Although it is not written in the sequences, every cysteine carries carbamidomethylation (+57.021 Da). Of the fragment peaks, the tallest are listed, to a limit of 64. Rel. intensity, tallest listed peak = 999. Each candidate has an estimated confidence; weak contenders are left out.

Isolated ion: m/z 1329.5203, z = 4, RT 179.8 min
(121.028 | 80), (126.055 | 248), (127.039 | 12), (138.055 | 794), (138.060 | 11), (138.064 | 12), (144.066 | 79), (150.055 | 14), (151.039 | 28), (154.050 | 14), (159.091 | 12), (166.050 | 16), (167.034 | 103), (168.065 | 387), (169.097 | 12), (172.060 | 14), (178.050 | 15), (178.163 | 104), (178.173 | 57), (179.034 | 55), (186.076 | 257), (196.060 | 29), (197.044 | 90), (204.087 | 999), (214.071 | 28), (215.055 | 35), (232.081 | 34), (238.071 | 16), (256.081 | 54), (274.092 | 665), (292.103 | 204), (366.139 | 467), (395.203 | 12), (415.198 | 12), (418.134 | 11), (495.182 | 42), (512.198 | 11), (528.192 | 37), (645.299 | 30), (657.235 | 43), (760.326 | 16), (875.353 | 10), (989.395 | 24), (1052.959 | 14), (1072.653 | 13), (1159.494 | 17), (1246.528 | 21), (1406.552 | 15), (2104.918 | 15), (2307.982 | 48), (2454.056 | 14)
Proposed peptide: LDWLGN(HexNAc6Hex6Fuc1NeuAc3)CSGLNDDSYGYR, fairly high
Mods: an N-glycan of composition HexNAc6Hex6Fuc1NeuAc3 on N6 | Elemental formula: C213H328N34O120S | Calculated mass: 5314.0330 Da | Share of listed intensity explained: 79% | From protein: Sodium/potassium-transporting ATPase subunit beta-1 (Atp1b1, P14094) | Taxon: Mus musculus | Residues whose order the peaks leave open: L1-W3, L4-N6, G9-L10, S14-Y15, G16-R18
Peak labels:
m/z 138.055: ox HexNAc fragment
m/z 144.066: ox HexNAc fragment
m/z 159.091: immonium W
m/z 168.065: ox HexNAc-2H2O
m/z 186.076: ox HexNAc-H2O
m/z 204.087: ox HexNAc
m/z 274.092: ox NeuAc-H2O
m/z 292.103: ox NeuAc
m/z 366.139: ox HexHexNAc
m/z 395.203: y3+
m/z 415.198: b3+
m/z 512.198: ox HexHexNAcFuc
m/z 528.192: ox Hex2HexNAc
m/z 645.299: y5+
m/z 657.235: ox HexHexNAcNeuAc
m/z 760.326: y6+
m/z 875.353: y7+
m/z 989.395: y8+
m/z 1052.959: Y0++
m/z 1159.494: y10+
m/z 1246.528: y11+
m/z 1406.552: y12+
m/z 2104.918: Y0+
m/z 2307.982: Y1+
m/z 2454.056: Y1+Fuc+

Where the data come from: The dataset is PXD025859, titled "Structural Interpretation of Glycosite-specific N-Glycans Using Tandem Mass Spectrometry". Conditions of this sample: organism: Mus musculus; material: brain; treatment: untreated; extract: C18 desalting, MAX then HILIC glycopeptide enrichment. Proteins were digested with trypsin. Instrument = Orbitrap Fusion Lumos; fragmentation = HCD.